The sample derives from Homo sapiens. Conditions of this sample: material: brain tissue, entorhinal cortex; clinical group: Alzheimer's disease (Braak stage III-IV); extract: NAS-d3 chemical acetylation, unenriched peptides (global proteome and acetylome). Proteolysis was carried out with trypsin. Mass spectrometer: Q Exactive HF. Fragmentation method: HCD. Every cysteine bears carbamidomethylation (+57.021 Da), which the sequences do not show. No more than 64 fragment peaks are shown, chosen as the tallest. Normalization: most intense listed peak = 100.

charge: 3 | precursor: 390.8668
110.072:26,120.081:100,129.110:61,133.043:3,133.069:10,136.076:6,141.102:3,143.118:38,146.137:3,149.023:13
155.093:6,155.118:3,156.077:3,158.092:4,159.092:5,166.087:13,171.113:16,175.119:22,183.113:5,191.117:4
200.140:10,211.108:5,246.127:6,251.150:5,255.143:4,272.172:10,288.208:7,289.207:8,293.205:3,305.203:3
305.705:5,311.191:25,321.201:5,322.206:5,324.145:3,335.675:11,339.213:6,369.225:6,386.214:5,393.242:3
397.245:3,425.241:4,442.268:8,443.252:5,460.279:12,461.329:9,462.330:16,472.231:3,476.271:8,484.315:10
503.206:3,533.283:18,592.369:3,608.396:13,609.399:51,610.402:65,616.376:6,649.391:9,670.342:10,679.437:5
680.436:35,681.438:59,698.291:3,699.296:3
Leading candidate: NLCLHFNPR (prob. 0.95)
Mods: only the fixed ones
Elemental formula: C51H79N17O13S
Backbone bonds with an ion: 6 of 8
Protein match: Galectin-1 (LGALS1, P09382)
Protein positions: 41-49
Organism: Homo sapiens
Precursor neutral mass: 1169.579 Da
Cleavage: one end was not made by the enzyme
Stretches of unproven order: N1-L2, C3-L4
Peak identities:
110.072:26 H immonium,120.081:100 F immonium,129.110:61 unassigned,133.043:3 C(cam) immonium,133.069:10 unassigned,136.076:6 unassigned,141.102:3 unassigned,143.118:38 unassigned,146.137:3 unassigned,149.023:13 unassigned
155.093:6 unassigned,155.118:3 unassigned,156.077:3 unassigned,158.092:4 y1-NH3,159.092:5 unassigned,166.087:13 unassigned,171.113:16 unassigned,175.119:22 y1,183.113:5 unassigned,191.117:4 unassigned
200.140:10 a2,211.108:5 b2-NH3,246.127:6 unassigned,251.150:5 unassigned,255.143:4 y2-NH3,272.172:10 y2,288.208:7 unassigned,289.207:8 unassigned,293.205:3 unassigned,305.203:3 unassigned
305.705:5 unassigned,311.191:25 unassigned,321.201:5 unassigned,322.206:5 unassigned,324.145:3 unassigned,335.675:11 y5²⁺,339.213:6 unassigned,369.225:6 unassigned,386.214:5 y3,393.242:3 unassigned
397.245:3 unassigned,425.241:4 unassigned,442.268:8 unassigned,443.252:5 unassigned,460.279:12 unassigned,461.329:9 unassigned,462.330:16 unassigned,472.231:3 y7²⁺,476.271:8 unassigned,484.315:10 unassigned
503.206:3 unassigned,533.283:18 y4,592.369:3 unassigned,608.396:13 unassigned,609.399:51 unassigned,610.402:65 unassigned,616.376:6 unassigned,649.391:9 unassigned,670.342:10 y5,679.437:5 unassigned
680.436:35 unassigned,681.438:59 unassigned,698.291:3 unassigned,699.296:3 unassigned